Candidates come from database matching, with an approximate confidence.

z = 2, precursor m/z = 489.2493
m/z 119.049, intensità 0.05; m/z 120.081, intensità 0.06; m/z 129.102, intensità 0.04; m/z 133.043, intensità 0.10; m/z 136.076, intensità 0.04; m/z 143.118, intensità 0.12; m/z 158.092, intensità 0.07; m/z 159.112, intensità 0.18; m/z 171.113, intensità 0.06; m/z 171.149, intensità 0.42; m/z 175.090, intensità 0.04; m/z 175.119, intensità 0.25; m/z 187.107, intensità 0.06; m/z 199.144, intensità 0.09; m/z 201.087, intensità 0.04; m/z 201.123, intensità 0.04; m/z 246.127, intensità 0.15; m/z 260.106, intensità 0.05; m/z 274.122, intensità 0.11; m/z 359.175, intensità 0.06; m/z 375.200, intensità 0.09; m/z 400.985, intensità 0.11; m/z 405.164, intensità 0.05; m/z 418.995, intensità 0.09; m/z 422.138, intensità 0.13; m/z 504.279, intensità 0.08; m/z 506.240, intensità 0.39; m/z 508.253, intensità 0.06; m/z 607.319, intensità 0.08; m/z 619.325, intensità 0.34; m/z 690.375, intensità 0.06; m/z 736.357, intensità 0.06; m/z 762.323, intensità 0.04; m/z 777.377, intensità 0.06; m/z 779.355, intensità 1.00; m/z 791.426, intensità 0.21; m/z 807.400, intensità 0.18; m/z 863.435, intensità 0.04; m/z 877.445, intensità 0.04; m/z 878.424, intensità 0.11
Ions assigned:
m/z 175.119: y1
m/z 375.200: y3
m/z 506.240: y4
m/z 619.325: y5
m/z 779.355: y6
m/z 878.424: y7
m/z 199.144: b2
m/z 359.175: b3
m/z 158.092: y1-NH3
m/z 762.323: y6-NH3
m/z 171.149: a2
m/z 201.087: int(AE)
m/z 246.127: int(C[+57.0215]L-CO)
m/z 260.106: int(VC[+57.0215])
m/z 274.122: int(C[+57.0215]L)
m/z 405.164: int(C[+57.0215]LM)
m/z 133.043: C(cam) immonium
Ranked matches:
* VVC[+57.0215]LMAER [0.99]
Mods: carbamidomethylation on C3
Formula: C40H72N12O12S2
Calculated mass: 976.4834 Da
Precursor mass error: +0.7 ppm
Bonds covered: 6 of 7
Organism: Mycobacterium tuberculosis
Observed mass: 976.484 Da
Residues the ladder does not order: A6-E7

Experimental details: Organism(s): Mycobacterium tuberculosis H37Rv. The proteins underwent trypsin digestion. Instrument of acquisition: Orbitrap Eclipse.